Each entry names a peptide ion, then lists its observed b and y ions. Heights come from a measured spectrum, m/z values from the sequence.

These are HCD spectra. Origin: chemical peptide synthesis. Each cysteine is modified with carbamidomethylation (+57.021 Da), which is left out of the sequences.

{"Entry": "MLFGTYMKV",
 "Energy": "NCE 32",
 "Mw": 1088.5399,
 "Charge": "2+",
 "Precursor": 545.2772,
 "msms": [[118.086, 3, "y1"], [245.132, 47, "b2"], [246.181, 33, "y2"], [377.222, 16, "y3"], [392.200, 3, "b3"], [540.285, 10, "y4"], [641.333, 9, "y5"], [698.354, 40, "y6"], [713.333, 3, "b6"], [845.423, 100, "y7"], [958.507, 22, "y8"]]}

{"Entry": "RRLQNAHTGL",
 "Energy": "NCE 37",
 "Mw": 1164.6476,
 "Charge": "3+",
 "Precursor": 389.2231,
 "msms": [[132.102, 30, "y1"], [157.108, 4, "b2²⁺"], [189.123, 34, "y2"], [277.680, 7, "b4²⁺"], [334.701, 85, "b5²⁺"], [370.220, 100, "b6²⁺"], [426.294, 11, "b3"], [438.749, 23, "b7²⁺"], [668.395, 20, "b5"], [739.432, 26, "b6"]]}

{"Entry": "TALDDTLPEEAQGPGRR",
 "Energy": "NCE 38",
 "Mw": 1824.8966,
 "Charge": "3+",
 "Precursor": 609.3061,
 "msms": [[173.092, 71, "b2"], [175.119, 44, "y1"], [286.176, 3, "b3"], [371.209, 12, "y7²⁺"], [435.731, 21, "y8²⁺"], [548.778, 100, "y10²⁺"], [605.320, 26, "y11²⁺"], [655.844, 77, "y12²⁺"], [670.374, 5, "y6"], [713.358, 61, "y13²⁺"], [741.411, 11, "y7"], [770.871, 71, "y14²⁺"], [827.413, 42, "y15²⁺"], [827.415, 42, "b8"], [862.932, 4, "y16²⁺"], [870.454, 4, "y8"], [1096.549, 18, "y10"]]}

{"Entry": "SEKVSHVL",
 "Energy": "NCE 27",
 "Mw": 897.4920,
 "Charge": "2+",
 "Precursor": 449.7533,
 "msms": [[132.102, 6, "y1"], [217.082, 27, "b2"], [228.134, 1, "y4²⁺"], [231.170, 24, "y2"], [334.672, 94, "b6²⁺"], [341.716, 35, "y6²⁺"], [345.177, 4, "b3"], [368.229, 8, "y3"], [384.206, 47, "b7²⁺"], [406.237, 6, "y7²⁺"], [444.245, 9, "b4"], [455.261, 19, "y4"], [531.277, 4, "b5"], [554.330, 27, "y5"], [668.336, 100, "b6"], [682.425, 43, "y6"], [767.405, 6, "b7"], [811.467, 2, "y7"]]}

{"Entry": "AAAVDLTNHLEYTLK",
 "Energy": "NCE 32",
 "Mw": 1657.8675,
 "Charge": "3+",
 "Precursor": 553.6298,
 "msms": [[143.081, 81, "b2"], [147.113, 25, "y1"], [214.119, 39, "b3"], [260.197, 16, "y2"], [313.187, 3, "b4"], [361.245, 10, "y3"], [428.214, 1, "b5"], [452.250, 7, "y7²⁺"], [509.272, 8, "y8²⁺"], [524.308, 13, "y4"], [559.796, 20, "y9²⁺"], [616.338, 35, "y10²⁺"], [653.350, 12, "y5"], [673.851, 100, "y11²⁺"], [723.385, 52, "y12²⁺"], [758.904, 69, "y13²⁺"], [766.435, 17, "y6"], [794.422, 14, "y14²⁺"], [903.493, 13, "y7"], [1017.536, 14, "y8"], [1118.584, 18, "y9"], [1231.668, 3, "y10"], [1346.695, 8, "y11"]]}

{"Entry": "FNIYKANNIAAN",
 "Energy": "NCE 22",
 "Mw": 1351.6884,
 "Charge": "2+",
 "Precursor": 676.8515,
 "msms": [[133.061, 51, "y1"], [204.098, 63, "y2"], [262.119, 100, "b2"], [275.135, 51, "y3"], [375.203, 47, "b3"], [388.219, 8, "y4"], [483.246, 29, "b8²⁺"], [502.262, 5, "y5"], [538.266, 24, "b4"], [539.788, 55, "b9²⁺"], [546.296, 9, "y10²⁺"], [575.306, 85, "b10²⁺"], [603.317, 3, "y11²⁺"], [610.825, 52, "b11²⁺"], [616.305, 5, "y6"], [666.361, 8, "b5"], [687.342, 10, "y7"], [737.398, 10, "b6"], [815.437, 19, "y8"], [851.441, 10, "b7"], [965.484, 29, "b8"], [978.500, 46, "y9"], [1078.568, 49, "b9"], [1091.584, 26, "y10"], [1149.605, 43, "b10"], [1205.627, 2, "y11"], [1220.642, 12, "b11"]]}

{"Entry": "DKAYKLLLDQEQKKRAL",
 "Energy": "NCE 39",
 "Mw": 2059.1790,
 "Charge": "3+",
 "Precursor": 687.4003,
 "msms": [[132.102, 75, "y1"], [244.129, 87, "b2"], [315.166, 79, "b3"], [359.240, 84, "y3"], [478.230, 35, "b4"], [487.335, 89, "y4"], [500.799, 16, "y8²⁺"], [558.312, 33, "y9²⁺"], [614.854, 35, "y10²⁺"], [615.430, 83, "y5"], [659.356, 87, "b11²⁺"], [671.396, 58, "y11²⁺"], [719.409, 20, "b6"], [727.938, 44, "y12²⁺"], [743.489, 93, "y6"], [791.986, 43, "y13²⁺"], [872.531, 44, "y7"], [873.517, 33, "y14²⁺"], [1000.590, 70, "y8"], [1115.617, 100, "y9"], [1228.701, 50, "y10"], [1341.785, 45, "y11"]]}